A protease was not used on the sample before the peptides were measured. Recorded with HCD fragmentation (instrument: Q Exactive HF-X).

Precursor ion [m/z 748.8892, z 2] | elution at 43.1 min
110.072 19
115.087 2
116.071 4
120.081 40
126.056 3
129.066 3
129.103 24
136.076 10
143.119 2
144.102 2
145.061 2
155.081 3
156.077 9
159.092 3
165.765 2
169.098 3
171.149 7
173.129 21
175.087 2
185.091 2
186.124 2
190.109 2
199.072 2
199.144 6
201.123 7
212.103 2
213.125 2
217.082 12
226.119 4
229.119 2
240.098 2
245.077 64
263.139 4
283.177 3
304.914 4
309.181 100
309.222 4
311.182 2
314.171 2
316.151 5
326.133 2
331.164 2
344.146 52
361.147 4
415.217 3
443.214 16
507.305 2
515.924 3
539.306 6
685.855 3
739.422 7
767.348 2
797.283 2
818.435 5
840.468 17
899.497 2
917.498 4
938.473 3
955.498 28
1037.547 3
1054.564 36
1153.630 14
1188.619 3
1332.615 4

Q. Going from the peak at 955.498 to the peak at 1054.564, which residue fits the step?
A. The distance between the peaks is 99.066, which fits the residue mass of valine (V), 99.068.

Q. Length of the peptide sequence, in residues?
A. It contains 13 residues.

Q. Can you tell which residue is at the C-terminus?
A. It is histidine (H).

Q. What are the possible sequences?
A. DEVVVDTSLNIRH (confidence 99%)

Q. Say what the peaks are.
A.
110.072	immonium H
156.077	y1
171.149	int(VV-CO)
173.129	int(SL-CO)
199.144	int(VV)
201.123	int(SL)
217.082	a2
229.119	int(EV)
245.077	b2
314.171	int(VVD)
316.151	a3
326.133	b3-H2O
344.146	b3
415.217	a4
443.214	b4
539.306	y4
739.422	y6
840.468	y7
938.473	y8-NH3
955.498	y8
1037.547	y9-NH3
1054.564	y9
1153.630	y10

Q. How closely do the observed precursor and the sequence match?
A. Compared with the calculated m/z (748.8888), the error amounts to +0.5 ppm.